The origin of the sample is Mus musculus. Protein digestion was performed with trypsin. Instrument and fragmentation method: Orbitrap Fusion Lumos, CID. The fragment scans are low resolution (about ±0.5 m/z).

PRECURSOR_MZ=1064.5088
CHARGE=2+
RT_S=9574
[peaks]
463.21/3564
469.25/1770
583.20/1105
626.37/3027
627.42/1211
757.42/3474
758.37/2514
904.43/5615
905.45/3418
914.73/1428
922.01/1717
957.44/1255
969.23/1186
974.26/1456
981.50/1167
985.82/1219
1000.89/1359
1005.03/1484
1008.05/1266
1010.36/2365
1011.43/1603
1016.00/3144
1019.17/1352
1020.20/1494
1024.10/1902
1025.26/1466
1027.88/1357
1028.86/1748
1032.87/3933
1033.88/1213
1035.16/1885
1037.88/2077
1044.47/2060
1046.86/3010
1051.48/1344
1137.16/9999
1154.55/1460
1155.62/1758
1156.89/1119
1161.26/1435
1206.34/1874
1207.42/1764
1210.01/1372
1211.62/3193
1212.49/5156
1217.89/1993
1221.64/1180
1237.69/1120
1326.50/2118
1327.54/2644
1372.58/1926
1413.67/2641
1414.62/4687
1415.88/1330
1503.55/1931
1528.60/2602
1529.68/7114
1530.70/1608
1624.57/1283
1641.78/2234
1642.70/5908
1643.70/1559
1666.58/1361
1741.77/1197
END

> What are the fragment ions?
- y2 +SK(tmt), 463.21
- y3 +Y, 626.37
- y4 +M, 757.42
- y5 +F, 904.43
- y7 +SY, 1154.55
- y8 +G, 1211.62
- y9 +D, 1326.50
- y10 +S, 1413.67
- y11 +D, 1528.60
- y12 +L, 1641.78
- b5-H2O, 469.25
- b10-NH3, 957.44
- b11-NH3, 1044.47
- y3 M+1, 627.42
- y5 M+1, 905.45

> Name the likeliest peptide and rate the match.
#1 NTATVLDSDGSYFMYSK(tmt) (confidence 99%)